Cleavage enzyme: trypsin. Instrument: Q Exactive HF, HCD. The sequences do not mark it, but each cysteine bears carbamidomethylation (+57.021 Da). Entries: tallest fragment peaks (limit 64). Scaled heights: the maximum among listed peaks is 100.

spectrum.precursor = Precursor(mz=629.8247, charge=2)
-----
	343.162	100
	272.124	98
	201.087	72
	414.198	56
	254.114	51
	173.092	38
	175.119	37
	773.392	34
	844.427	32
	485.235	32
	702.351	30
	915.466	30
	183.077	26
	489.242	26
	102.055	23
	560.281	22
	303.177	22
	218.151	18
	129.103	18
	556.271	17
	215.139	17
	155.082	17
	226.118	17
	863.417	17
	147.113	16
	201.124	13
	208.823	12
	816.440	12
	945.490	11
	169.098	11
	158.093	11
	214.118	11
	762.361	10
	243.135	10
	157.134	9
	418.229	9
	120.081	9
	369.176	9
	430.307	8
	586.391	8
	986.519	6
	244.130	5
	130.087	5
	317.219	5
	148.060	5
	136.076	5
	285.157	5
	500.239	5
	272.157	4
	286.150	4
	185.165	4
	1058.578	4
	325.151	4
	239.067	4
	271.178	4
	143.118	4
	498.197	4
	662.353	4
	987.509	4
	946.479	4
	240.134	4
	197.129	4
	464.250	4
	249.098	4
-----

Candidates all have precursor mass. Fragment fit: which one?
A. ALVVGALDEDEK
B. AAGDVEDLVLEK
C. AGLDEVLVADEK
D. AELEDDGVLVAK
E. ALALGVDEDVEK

Answer: D

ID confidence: very high, 99%
Interpreted peaks:
- 272.124: internal DGV
- 201.087: b2
- 173.092: a2
- 183.077: b2-H2O
- 102.055: Imm-E
- 218.151: y2
- 129.103: y1-H2O
- 147.113: y1
- 201.124: y2-NH3
- 816.440: y8
- 945.490: y9
- 430.307: y4
- 586.391: y6
- 130.087: y1-NH3
- 317.219: y3
- 1058.578: y10
- 464.250: y9-H2O^2